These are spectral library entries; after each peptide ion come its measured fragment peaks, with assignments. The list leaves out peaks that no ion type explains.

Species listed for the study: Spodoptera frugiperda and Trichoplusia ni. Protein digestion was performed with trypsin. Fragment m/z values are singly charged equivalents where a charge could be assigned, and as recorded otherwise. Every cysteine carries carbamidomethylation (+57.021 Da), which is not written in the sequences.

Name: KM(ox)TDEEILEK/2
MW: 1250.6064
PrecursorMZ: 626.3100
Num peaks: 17
129.102 100 y1-18
130.087 38 y1-17
147.113 52 y1
212.140 20 b2-64
258.146 38 y2-18
276.158 21 y2
374.120 6 int(DEE)
389.240 23 y3
475.166 11 int(TDEE)
502.324 10 y4
686.298 6 b6-64
750.296 20 b6
760.409 7 y6
799.383 13 b7-64
863.383 20 b7
875.439 9 y7
1059.520 19 y9-64
Reliability: very high

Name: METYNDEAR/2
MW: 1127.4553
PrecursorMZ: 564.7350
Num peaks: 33
112.087 3 imm R-17
136.076 30 imm Y
158.092 7 y1-17
175.119 32 y1
213.087 7 int(ET-18)
229.130 5 y2-17
230.077 4 int(ND)
231.098 3 int(ET)
233.095 77 a2
237.123 26 int(TY-28)
243.079 4 b2-18
245.076 3 int(DE)
246.156 42 y2
247.108 3 int(TY-18)
261.090 53 b2
265.118 6 int(TY)
278.113 4 int(YN)
344.127 9 b3-18
357.188 4 y3-18
359.119 5 int(NDE)
362.137 10 b3
375.199 38 y3
473.199 3 y4-17
490.226 16 y4
587.242 14 y5-17
604.269 49 y5
750.305 5 y6-17
767.331 47 y6
850.368 5 y7-18
851.356 7 y7-17
868.379 100 y7
979.409 17 y8-18
997.422 31 y8
Reliability: very high